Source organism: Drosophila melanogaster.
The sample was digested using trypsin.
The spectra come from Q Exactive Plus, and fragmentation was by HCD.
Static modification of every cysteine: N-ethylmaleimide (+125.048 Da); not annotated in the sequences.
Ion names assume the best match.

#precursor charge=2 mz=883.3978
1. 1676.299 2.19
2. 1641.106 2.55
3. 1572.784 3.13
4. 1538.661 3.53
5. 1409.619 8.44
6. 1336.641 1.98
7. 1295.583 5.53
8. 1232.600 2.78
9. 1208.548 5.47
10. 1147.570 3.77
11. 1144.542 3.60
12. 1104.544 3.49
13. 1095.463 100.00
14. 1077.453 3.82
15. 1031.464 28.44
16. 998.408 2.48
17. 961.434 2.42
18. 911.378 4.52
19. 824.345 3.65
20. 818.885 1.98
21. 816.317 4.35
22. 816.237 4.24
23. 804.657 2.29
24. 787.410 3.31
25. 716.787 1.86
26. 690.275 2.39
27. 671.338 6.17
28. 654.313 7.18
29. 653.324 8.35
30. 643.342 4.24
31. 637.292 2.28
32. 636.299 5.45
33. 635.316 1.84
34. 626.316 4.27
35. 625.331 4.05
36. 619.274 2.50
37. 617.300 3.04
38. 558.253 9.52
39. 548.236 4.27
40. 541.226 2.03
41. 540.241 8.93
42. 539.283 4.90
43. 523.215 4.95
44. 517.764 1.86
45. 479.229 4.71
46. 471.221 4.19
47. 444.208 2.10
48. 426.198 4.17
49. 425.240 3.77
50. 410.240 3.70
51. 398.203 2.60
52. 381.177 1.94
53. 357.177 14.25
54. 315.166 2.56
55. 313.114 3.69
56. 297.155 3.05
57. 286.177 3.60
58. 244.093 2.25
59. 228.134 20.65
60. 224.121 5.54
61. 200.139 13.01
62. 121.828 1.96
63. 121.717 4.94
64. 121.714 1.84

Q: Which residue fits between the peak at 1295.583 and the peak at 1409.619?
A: Taking the difference yields 114.036, in agreement with asparagine (N), residue mass 114.043.

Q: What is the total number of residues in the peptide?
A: A total of 16 residues.

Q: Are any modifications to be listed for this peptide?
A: Yes, as follows: oxidation on M14.

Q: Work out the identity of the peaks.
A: 200.14 [a2]; 228.13 [b2]; 244.09 [int. EN]; 297.16 [int. NSL-H2O]; 315.17 [int. NSL]; 357.18 [b3]; 444.21 [int. LENS]; 471.22 [b4]; 479.23 [y4]; 540.24 [b5-H2O]; 541.23 [b5-NH3]; 548.24 [y10++]; 558.25 [b5]; 643.34 [a6]; 653.32 [b6-H2O]; 654.31 [b6-NH3]; 671.34 [b6]; 824.35 [y7]; 911.38 [y8]; 998.41 [y9]; 1031.46 [y10-CH4SO]; 1077.45 [y10-H2O]; 1095.46 [y10]; 1144.54 [y11-CH4SO]; 1208.55 [y11]; 1295.58 [y12]; 1409.62 [y13]; 1538.66 [y14]

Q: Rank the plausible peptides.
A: NLENSLPSSSEENM(+15.99)AK
Assignment confidence: 0.99

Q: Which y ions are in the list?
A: y4, y7, y8, y9, y10, y11, y12, y13 and y14.